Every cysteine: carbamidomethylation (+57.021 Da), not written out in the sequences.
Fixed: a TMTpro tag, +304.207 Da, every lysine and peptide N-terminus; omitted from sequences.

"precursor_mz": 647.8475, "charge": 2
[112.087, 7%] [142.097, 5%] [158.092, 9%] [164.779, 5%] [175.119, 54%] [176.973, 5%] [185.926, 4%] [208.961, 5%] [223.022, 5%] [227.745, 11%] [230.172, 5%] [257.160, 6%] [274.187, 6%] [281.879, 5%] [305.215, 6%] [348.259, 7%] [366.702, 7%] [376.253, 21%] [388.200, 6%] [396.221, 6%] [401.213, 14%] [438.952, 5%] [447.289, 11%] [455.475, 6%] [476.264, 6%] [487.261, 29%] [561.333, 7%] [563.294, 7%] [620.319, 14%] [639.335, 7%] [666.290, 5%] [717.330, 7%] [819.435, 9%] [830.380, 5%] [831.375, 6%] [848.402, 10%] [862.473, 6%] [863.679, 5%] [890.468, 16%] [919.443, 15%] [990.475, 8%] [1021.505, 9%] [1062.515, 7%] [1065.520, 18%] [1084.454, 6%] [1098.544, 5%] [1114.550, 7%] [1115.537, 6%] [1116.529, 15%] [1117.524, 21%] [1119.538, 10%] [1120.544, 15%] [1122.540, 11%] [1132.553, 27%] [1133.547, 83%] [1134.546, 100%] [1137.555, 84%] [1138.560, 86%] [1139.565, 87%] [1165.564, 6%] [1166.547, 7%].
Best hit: AANNGSAMVR
Posterior probability: 0.99
Could also be: none found
Modifications: only the fixed ones
Formula: C46[13C]7H92N16[15N]2O17S
Calculated monoisotopic mass: 1293.6784 Da
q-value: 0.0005
From protein: Enhancer of mRNA-decapping protein 4 (EDC4, Q6P2E9)
Protein positions: 151-160
Protein's organism: Homo sapiens
Measured neutral mass: 1293.680 Da
Interpreted peaks:
m/z 112.087: imm(R-NH3)
m/z 158.092: y(1)-NH3
m/z 175.119: y(1)
m/z 257.160: y(2)-NH3
m/z 274.187: y(2)
m/z 305.215: tag ion
m/z 348.259: a(1)
m/z 376.253: b(1)
m/z 388.200: y(3)-NH3
m/z 447.289: b(2)
m/z 476.264: y(4)
m/z 561.333: b(3)
m/z 563.294: y(5)
m/z 620.319: y(6)
m/z 639.335: parent-NH3^2+
m/z 717.330: y(7)-NH3
m/z 819.435: b(6)
m/z 831.375: y(8)-NH3
m/z 848.402: y(8)
m/z 862.473: a(7)
m/z 890.468: b(7)
m/z 919.443: y(9)
m/z 1021.505: b(8)

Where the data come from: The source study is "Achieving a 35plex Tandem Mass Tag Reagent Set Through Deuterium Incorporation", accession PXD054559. In terms of species, the sample is from Homo sapiens. Experimental condition: material: cells. Peptides were generated by digestion with trypsin. The data were collected using HCD fragmentation.